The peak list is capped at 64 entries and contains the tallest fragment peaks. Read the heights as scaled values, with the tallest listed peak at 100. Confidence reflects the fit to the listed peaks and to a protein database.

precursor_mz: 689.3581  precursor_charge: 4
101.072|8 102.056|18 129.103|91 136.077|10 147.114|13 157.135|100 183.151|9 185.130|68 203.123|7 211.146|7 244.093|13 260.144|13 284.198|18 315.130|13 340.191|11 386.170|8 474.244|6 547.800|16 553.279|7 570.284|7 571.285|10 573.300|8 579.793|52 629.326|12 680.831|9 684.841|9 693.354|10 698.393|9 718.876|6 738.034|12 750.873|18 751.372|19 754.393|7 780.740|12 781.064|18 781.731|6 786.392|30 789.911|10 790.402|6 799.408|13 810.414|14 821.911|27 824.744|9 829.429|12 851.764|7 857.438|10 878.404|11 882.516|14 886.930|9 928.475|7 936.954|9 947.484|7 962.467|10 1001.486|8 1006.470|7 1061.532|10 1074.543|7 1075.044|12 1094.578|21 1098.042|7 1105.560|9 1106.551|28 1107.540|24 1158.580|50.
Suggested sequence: ALVMKPLETEAADQVPNHGFAM(ox)QLK 0.99
Modified residues: oxidation on M22; Error: +5.5 ppm; Order not shown by the fragments: A1-L2, P6-L7, T9-E10, G19-F20, A21-L24
Assigned peaks: {"a2": 157.135, "y1-H2O": 129.103, "b2": 185.130, "y10++": 579.793, "y10": 1158.580, "y14++": 786.392, "y20++": 1106.551, "y15++": 821.911, "y10-CH4SO": 1094.578, "y13++ isotope": 751.372, "b3": 284.198, "y13++": 750.873, "E immonium": 102.056, "b10-H2O++": 547.800, "y7": 810.414, "b8": 882.516, "internal MK": 260.144, "internal DQ": 244.093, "y1": 147.114, "internal ADQ": 315.130, "y11++": 629.326, "y21+++": 780.740, "b20++": 1075.044, "y20+++": 738.034, "internal PLE": 340.191, "y10-NH3++": 571.285, "y9": 1061.532, "y23+++": 857.438, "b15-H2O++": 789.911, "y12++": 693.354, "y12-NH3++": 684.841, "y17++": 936.954, "internal PL-CO": 183.151, "Q immonium": 101.072, "internal AADQ": 386.170, "y18++": 1001.486, "y14-CH4SO++": 754.393, "y8": 947.484, "internal PLETE": 570.284, "internal PL": 211.146, "y20-NH3++": 1098.042, "y20-CH4SO++": 1074.543, "y13-CH4SO++": 718.876, "y8++": 474.244, "b15-NH3++": 790.402}

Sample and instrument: Sample conditions: material: cells; genotype: wild type; treatment: electron donor: ethanol; dose: 20 mM; medium: sulfate basal medium with cobalt and vitamin B12; time: mid-exponential phase. Digestion: trypsin. The peptide ions were fragmented by HCD; the mass spectrometer was Orbitrap Exploris 480.